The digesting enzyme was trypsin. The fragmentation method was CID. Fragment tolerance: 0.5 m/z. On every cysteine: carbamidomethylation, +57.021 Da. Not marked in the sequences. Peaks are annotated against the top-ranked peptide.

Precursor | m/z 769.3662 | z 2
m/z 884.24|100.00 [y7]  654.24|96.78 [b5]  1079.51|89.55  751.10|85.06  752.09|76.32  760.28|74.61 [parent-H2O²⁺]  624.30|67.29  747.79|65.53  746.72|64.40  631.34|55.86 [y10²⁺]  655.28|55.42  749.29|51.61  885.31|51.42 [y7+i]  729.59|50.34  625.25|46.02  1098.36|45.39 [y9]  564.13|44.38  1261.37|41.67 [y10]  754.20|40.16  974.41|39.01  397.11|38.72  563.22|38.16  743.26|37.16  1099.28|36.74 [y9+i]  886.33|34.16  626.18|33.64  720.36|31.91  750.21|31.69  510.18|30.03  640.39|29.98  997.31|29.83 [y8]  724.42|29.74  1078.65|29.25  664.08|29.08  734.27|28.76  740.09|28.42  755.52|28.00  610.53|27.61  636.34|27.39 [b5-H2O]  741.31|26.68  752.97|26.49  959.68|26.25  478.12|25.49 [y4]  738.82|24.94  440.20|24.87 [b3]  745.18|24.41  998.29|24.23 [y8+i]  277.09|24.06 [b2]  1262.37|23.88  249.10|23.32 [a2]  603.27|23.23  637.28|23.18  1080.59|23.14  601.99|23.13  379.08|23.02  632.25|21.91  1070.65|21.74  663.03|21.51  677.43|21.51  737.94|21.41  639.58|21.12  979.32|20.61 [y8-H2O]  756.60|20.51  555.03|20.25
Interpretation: YLYTLCVFDSEK (0.75); alternatively YLYTLCVSDFEK (0.25)
Precursor neutral mass: 1536.718 Da